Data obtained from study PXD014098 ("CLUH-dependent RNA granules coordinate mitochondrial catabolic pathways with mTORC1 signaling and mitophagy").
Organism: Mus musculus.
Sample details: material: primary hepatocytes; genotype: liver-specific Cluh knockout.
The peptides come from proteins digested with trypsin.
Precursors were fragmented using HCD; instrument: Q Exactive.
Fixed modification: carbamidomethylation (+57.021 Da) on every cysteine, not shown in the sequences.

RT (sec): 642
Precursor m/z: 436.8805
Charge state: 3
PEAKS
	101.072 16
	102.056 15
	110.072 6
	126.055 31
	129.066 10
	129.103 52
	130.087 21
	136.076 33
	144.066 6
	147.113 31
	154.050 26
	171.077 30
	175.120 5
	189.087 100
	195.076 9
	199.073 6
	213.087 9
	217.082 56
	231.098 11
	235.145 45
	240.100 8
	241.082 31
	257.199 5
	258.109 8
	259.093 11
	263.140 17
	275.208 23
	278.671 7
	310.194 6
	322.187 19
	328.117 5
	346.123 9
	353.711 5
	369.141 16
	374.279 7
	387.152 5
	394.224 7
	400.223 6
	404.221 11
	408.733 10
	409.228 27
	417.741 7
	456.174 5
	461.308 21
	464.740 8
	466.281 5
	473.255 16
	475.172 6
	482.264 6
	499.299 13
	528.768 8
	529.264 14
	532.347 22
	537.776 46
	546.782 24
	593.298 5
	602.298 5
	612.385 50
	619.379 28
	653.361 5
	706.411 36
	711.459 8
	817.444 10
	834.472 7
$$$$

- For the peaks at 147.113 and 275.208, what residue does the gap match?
  The difference is 128.095, which corresponds to lysine (K), residue mass 128.095.

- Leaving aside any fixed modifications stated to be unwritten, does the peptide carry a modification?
  Nope.

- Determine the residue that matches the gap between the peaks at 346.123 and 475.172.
  The gap equals 129.049 and corresponds to glutamate (E), which has a residue mass of 129.043.

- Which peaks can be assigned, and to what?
  189.087 is a2 | 217.082 is b2 | 129.103 is y1-H2O | 537.776 is y10-H2O(2+) | 706.411 is y7 | 147.113 is y1 | 241.082 is int. EE-H2O | 619.379 is y6 | 409.228 is y8-NH3(2+) | 546.782 is y10(2+) | 275.208 is y2 | 532.347 is y5 | 461.308 is y4 | 130.087 is y1-NH3 | 101.072 is imm. Q | 473.255 is y9-H2O(2+) | 369.141 is int. EEQ-H2O | 102.056 is imm. E | 231.098 is int. EE-CO | 259.093 is int. EE | 408.733 is y8-H2O(2+) | 817.444 is y8-NH3 | 346.123 is b3 | 258.109 is int. EQ | 240.100 is int. EQ-H2O | 374.279 is y3 | 834.472 is y8 | 417.741 is y8(2+) | 199.073 is b2-H2O | 482.264 is y9(2+) | 310.194 is y6(2+) | 475.172 is b4 | 387.152 is int. EEQ | 353.711 is y7(2+) | 257.199 is y2-H2O | 602.298 is y11-H2O(2+) | 328.117 is b3-H2O

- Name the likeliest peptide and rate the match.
  SEEEQSSASVKK
Posterior probability: 99%

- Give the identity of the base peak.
  Ion a2 is the peak at m/z 189.087: the first 2 residues (SE), charge 1+, minus CO.

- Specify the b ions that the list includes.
  b2, b3 and b4.